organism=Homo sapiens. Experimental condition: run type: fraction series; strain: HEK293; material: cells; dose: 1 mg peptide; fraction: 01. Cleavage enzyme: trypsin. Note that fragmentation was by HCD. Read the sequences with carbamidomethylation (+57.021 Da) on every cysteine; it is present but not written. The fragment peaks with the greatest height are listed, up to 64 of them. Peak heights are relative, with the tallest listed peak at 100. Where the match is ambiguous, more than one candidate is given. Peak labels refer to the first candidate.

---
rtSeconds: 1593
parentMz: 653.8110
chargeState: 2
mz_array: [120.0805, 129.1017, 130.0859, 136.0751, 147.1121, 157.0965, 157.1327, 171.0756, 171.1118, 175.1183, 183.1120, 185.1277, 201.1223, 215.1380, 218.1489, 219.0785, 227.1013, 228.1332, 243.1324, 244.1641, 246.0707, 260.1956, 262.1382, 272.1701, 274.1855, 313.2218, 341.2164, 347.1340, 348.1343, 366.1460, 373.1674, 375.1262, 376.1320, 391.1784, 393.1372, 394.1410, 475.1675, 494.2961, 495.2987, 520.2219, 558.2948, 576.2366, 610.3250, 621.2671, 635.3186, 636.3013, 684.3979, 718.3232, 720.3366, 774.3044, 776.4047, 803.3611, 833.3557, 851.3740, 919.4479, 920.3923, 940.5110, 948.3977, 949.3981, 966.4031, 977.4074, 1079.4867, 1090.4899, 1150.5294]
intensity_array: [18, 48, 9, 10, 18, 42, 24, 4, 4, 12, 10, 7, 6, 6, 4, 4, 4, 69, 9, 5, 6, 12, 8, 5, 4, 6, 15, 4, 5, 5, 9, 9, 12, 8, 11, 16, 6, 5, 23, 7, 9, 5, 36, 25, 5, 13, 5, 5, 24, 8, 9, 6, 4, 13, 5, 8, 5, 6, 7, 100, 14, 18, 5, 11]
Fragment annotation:
147.11	y1 +K
262.14	y2 +D
391.18	y3 +E
520.22	y4 +E
621.27	y5 +T
720.34	y6 +V
851.37	y7 +M
966.40	y8 +N(+0.98)
1079.49	y9 +I
1150.53	y10 +A
157.10	b2 +GV
228.13	b3 +A
341.22	b4 +I
130.09	y1-NH3
373.17	y3-H2O
948.40	y8-H2O
129.10	a2
313.22	a4
157.13	int(AI-CO)
171.11	int(VA)
183.11	int(VT-H2O)
185.13	int(AI)
201.12	int(VT)
475.17	int(TEED)
949.40	y8-H2O isotope
Proposed peptides:
1. GVAIN(+0.98)MVTEEDK (near certain)
Chemical formula: C54H91N13O22S | Matched intensity: 60% | Source protein: Eukaryotic initiation factor 4A-I (EIF4A1, P60842) | Location: 370-381 | Taxon: Homo sapiens | Neutral mass: 1305.607 Da